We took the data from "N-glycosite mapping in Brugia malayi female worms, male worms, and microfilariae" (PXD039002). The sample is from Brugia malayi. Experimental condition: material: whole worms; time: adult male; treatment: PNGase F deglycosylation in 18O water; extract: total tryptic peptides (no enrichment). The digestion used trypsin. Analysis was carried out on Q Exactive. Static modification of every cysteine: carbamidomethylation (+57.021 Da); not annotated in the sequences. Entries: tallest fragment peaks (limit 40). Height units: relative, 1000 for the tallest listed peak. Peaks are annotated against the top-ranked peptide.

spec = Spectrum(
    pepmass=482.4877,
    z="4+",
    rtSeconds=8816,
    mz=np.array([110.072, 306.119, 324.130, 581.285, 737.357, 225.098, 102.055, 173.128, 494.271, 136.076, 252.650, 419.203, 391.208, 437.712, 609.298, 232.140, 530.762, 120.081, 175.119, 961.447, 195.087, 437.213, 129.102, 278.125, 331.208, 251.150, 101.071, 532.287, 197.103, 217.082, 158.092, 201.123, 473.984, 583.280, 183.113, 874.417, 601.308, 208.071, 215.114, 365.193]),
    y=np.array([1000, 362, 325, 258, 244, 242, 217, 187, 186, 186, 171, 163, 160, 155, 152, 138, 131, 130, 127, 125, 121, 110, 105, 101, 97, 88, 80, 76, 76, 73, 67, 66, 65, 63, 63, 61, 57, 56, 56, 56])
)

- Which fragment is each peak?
    110.072 imm. H
  306.119 b3-H2O+
  324.130 b3+
  581.285 y10++
  737.357 y6+
  225.098 int SH
  102.055 a1+
  173.128 int IS-CO
  494.271 y4+
  136.076 imm. Y
  419.203 b4-H2O+
  437.712 y7++
  609.298 y5+
  232.140 y2+
  530.762 y9++
  175.119 y1+
  961.447 y8+
  195.087 int GH
  437.213 b4+
  331.208 y3+
  251.150 int HI
  101.071 imm. Q
  532.287 b5-H2O+
  197.103 int SH-CO
  217.082 int SE
  158.092 y1-NH3+
  201.123 int IS
  183.113 int IS-H2O
  874.417 y7+
  215.114 y2-NH3+

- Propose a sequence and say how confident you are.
  EGHIISETVSHQDYVGR (confidence 99%)

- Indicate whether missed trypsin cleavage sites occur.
  It has none.

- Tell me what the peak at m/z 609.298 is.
  Assignment for m/z 609.298: y5+, i.e. the last 5 residues (DYVGR), charge 1+.

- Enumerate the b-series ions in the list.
  b3 and b4.